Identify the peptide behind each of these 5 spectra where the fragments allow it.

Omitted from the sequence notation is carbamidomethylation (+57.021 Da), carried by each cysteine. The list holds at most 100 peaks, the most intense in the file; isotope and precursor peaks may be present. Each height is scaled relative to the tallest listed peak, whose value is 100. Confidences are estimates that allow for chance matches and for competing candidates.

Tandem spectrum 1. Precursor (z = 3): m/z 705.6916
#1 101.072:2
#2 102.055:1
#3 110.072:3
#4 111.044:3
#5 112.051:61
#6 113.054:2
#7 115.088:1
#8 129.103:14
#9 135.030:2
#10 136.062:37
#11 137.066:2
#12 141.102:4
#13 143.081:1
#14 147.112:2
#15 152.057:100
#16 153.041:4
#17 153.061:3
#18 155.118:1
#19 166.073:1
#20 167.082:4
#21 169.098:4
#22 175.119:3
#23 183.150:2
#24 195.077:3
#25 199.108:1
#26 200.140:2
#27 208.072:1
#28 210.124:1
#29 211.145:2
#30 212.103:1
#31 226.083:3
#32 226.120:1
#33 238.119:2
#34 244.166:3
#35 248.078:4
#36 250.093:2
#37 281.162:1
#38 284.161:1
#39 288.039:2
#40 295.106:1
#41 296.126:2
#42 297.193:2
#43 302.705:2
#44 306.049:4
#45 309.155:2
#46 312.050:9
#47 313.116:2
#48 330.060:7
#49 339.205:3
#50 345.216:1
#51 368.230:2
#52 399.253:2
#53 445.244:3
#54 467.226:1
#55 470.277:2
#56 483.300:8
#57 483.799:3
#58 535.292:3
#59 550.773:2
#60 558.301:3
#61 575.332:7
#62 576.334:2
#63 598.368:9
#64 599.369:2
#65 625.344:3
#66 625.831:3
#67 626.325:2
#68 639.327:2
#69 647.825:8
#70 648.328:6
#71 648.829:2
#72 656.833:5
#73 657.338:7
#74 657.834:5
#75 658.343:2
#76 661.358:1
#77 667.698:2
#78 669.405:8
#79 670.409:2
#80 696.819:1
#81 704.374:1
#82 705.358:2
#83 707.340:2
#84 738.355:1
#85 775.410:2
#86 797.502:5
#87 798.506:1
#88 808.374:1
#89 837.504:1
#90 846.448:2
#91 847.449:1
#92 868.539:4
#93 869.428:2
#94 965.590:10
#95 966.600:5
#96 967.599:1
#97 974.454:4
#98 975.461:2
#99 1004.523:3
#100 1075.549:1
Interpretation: ENS[Phospho]PEKAAAATPAKAPRPTK [0.65]; alternatively ENSPEKAAAAT[Phospho]PAKAPRPTK [0.20]
Source protein: U3 snoRNA associated (NCU07551, Q7S2Z8) | Organism: Neurospora crassa
Assignments, taking the likeliest candidate:
- 129.10: y1-H2O
- 965.59: y9
- 598.37: y5
- 669.41: y6
- 483.30: y9 2+
- 966.60: y9 13C
- 797.50: y7
- 868.54: y8
- 483.80: y9 2+ 13C
- 226.08: b2-H2O
- 147.11: y1
- 399.25: y7 2+
- 599.37: y5 13C
- 670.41: y6 13C
- 313.12: b3-H3PO4
- 798.51: y7 13C
- 967.60: y9 13C2
- 345.22: y3
- 102.06: a1

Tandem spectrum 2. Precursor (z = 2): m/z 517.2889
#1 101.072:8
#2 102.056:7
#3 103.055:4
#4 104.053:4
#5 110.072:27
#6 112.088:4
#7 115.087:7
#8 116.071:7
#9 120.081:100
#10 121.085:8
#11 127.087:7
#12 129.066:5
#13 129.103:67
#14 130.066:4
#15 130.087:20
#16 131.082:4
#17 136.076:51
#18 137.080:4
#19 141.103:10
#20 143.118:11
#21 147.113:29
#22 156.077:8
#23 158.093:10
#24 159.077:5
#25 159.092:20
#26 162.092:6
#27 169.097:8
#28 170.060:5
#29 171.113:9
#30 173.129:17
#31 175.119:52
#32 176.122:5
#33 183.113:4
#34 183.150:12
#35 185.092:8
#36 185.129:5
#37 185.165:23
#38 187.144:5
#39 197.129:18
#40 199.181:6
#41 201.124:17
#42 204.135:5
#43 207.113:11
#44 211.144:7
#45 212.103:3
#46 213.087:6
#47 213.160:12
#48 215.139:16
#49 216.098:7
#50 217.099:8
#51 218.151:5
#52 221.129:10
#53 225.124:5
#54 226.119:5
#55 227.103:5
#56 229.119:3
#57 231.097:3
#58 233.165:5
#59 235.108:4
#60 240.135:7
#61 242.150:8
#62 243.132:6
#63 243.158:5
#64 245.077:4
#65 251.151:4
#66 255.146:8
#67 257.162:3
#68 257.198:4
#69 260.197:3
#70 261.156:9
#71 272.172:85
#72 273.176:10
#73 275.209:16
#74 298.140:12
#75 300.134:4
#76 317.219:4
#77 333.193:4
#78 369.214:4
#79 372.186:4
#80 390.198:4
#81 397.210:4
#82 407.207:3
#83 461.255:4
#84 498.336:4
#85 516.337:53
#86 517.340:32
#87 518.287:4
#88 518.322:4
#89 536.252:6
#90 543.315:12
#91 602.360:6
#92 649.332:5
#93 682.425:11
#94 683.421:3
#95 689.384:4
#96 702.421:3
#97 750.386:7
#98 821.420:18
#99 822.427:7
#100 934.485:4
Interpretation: VLATLETMR [0.90]
Theoretical neutral mass: 1032.5638 Da | Source protein: Class E vacuolar protein-sorting machinery protein HSE1 (NCU06500, Q7RYH5) | Organism: Neurospora crassa
Assignments:
- 175.12: y1
- 185.17: a2
- 821.42: y7
- 213.16: b2
- 158.09: y1-NH3
- 102.06: E immonium
- 750.39: y6
- 822.43: y7 13C
- 536.25: y4
- 176.12: y1 13C
- 649.33: y5
- 112.09: R-NH3 immonium
- 104.05: M immonium
- 934.49: y8
- 498.34: b5
- 407.21: y3

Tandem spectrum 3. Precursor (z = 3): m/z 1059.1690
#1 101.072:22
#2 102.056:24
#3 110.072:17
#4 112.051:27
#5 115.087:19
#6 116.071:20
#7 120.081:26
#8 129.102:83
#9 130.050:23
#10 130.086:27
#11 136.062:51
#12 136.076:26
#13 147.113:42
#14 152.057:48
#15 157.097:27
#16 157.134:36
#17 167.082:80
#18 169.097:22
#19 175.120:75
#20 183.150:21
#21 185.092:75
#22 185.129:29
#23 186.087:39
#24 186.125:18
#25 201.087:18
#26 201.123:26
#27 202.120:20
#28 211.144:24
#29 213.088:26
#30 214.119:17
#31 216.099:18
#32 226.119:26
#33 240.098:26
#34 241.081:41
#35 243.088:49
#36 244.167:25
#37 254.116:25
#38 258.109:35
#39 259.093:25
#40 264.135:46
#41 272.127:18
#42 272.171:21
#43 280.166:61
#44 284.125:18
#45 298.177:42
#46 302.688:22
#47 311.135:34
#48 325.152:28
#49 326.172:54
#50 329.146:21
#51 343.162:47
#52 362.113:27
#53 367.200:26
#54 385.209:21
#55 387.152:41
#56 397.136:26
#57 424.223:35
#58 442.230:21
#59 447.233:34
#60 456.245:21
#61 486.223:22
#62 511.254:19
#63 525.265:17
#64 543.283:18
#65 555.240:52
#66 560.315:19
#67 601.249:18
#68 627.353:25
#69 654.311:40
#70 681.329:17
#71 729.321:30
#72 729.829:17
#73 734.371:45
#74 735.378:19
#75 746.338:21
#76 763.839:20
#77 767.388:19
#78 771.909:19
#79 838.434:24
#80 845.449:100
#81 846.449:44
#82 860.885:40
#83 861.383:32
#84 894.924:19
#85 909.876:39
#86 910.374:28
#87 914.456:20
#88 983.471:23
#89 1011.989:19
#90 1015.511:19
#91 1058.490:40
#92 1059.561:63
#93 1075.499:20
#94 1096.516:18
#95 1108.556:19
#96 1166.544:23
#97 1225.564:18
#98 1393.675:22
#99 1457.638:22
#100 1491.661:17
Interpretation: GSPSLSTSQPSSAISPLSPSGHTS[Phospho]PSTLSANR [0.85]
Theoretical neutral mass: 3174.4830 Da | Source protein: HTH CENPB-type domain-containing protein (NCU00392, Q7RYR8) | Organism: Neurospora crassa
Assignments:
- 845.45: y8
- 175.12: y1
- 846.45: y8 13C
- 424.22: b5-H2O
- 311.14: b4-H2O
- 447.23: y4
- 101.07: Q immonium
- 1393.68: y14-H3PO4
- 329.15: b4
- 746.34: y14 2+
- 442.23: b5
- 511.25: b6-H2O
- 560.32: y5
- 894.92: y17 2+
- 1015.51: y10-H3PO4
- 543.28: y5-NH3
- 110.07: H immonium
- 1491.66: y14
- 214.12: a3

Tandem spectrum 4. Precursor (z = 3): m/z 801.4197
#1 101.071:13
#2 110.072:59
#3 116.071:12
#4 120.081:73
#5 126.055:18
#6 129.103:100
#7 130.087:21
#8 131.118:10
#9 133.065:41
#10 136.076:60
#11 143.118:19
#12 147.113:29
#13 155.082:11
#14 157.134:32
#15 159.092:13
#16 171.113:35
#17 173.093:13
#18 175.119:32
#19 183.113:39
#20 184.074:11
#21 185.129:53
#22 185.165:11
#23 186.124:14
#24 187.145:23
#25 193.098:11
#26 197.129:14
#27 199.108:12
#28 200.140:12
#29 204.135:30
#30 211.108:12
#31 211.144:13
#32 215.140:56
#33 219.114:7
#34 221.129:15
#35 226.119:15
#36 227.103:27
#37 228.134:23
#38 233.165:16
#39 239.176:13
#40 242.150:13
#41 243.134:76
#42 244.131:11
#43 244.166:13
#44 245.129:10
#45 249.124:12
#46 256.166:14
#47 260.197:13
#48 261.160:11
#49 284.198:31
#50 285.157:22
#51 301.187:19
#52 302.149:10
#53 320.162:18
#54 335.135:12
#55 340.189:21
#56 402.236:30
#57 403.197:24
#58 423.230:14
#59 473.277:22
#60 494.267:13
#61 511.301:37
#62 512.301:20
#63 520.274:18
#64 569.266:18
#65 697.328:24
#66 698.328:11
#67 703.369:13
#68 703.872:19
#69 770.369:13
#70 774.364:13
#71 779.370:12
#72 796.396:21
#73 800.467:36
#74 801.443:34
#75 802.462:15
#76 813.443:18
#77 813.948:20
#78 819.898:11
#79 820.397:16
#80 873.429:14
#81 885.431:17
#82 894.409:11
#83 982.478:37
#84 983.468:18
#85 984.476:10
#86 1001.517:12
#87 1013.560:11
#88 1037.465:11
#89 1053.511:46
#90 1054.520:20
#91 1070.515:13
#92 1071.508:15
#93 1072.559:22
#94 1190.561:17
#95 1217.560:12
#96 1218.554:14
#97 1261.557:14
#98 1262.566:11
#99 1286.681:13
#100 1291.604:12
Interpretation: LAATFASDPEITIAKVDADAPTGK [0.99]
Theoretical neutral mass: 2401.2377 Da | Source protein: Protein disulfide-isomerase erp38 (erp38, Q92249) | Organism: Neurospora crassa
Assignments:
- 129.10: y1-H2O
- 120.08: F immonium
- 185.13: b2
- 157.13: a2
- 204.14: y2
- 402.24: y4
- 147.11: y1
- 228.13: y5-H2O 2+
- 1072.56: y11
- 473.28: y5
- 340.19: internal PEI
- 130.09: y1-NH3
- 813.95: y16 2+ 13C
- 320.16: internal ATF
- 813.44: y16 2+
- 226.12: internal AAT-H2O
- 256.17: b3
- 873.43: y9
- 186.12: y2-H2O
- 774.36: y8
- 1001.52: y10
- 244.13: internal AAT
- 302.15: internal ATF-H2O

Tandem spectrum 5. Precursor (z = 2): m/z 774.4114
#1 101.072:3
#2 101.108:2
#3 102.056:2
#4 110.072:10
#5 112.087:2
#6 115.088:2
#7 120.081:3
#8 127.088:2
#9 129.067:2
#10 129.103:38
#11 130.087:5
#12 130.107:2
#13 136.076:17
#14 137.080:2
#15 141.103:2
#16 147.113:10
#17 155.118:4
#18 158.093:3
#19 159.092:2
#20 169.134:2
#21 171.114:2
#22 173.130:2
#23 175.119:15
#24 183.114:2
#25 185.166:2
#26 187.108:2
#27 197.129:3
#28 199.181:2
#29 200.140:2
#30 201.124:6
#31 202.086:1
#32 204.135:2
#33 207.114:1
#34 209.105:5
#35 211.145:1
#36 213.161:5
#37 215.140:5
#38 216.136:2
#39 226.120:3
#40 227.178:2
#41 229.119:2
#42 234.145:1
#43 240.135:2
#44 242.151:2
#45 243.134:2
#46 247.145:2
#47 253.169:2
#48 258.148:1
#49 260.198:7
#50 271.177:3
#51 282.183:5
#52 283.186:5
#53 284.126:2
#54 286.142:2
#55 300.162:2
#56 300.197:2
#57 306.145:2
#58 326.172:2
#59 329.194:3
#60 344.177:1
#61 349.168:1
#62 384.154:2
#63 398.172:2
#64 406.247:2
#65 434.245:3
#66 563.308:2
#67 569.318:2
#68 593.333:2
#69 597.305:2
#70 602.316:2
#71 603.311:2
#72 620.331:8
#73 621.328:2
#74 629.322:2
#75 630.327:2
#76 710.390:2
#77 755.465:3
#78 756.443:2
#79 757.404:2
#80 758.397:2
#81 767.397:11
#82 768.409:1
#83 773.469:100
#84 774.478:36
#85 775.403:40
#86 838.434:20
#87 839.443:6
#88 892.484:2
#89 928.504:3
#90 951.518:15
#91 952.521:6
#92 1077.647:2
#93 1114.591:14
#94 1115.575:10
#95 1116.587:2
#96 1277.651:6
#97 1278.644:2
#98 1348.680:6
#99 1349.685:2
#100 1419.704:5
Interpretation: KAAYYIAFGPHGPR [0.99]
Theoretical neutral mass: 1546.8045 Da | Source protein: Cytochrome c oxidase subunit 5, mitochondrial (cya-4, P06810) | Organism: Neurospora crassa
Assignments:
- 838.43: y8
- 136.08: Y immonium
- 175.12: y1
- 951.52: y9
- 1114.59: y10
- 767.40: y7
- 110.07: H immonium
- 620.33: y6
- 1277.65: y11
- 952.52: y9 13C
- 1348.68: y12
- 839.44: y8 13C
- 1419.70: y13
- 120.08: F immonium
- 271.18: b3
- 434.25: b4
- 158.09: y1-NH3
- 928.50: b8
- 329.19: y3
- 597.31: b5
- 603.31: y6-NH3
- 306.15: internal AAY
- 183.11: b2-NH3
- 1278.64: y11 13C
- 253.17: b3-H2O
- 563.31: y5
- 112.09: R-NH3 immonium
- 200.14: b2
- 406.25: a4
- 398.17: internal AYY
- 710.39: b6
- 137.08: Y immonium 13C
- 1349.69: y12 13C
- 101.11: a1

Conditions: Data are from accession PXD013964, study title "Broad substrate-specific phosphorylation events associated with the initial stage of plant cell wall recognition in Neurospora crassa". Derived from Neurospora crassa. Digestion protease: trypsin. The mass spectrometer was Q Exactive.